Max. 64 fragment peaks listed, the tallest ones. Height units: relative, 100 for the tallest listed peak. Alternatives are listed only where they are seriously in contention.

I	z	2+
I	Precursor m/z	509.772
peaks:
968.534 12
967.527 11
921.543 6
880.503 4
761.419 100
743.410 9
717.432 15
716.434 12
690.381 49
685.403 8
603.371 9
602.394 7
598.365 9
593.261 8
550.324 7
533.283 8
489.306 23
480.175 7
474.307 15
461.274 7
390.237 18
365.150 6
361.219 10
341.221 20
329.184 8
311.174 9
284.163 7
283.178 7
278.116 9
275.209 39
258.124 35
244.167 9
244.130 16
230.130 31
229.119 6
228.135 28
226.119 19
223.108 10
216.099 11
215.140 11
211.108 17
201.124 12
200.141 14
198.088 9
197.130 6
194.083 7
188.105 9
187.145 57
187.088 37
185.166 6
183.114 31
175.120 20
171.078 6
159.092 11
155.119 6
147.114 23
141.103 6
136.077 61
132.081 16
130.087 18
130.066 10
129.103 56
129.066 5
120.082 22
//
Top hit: AWASEIVSR
Probability: 99%
Elemental formula: C45H71N13O14; Matched intensity: 25%; Cleavages seen: 5 of 8; Neutral mass: 1017.529 Da; Order not shown by the fragments: A1-W2, S4-E5, V7-S8
Annotation:
159.092  imm(W)
175.120  y1
230.130  a2
258.124  b2
361.219  y3
474.307  y4
690.381  y6
743.410  y7-H2O
761.419  y7

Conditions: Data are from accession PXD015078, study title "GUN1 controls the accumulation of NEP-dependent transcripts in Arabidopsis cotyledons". The origin of the sample is Arabidopsis thaliana. Sample conditions: strain: Col-0; genotype: wild type; material: seedlings (cotyledons); treatment: none (no lincomycin); time: 6 days after sowing; extract: soluble protein fraction. Proteins were digested with trypsin. For these measurements the instrument was Q Exactive.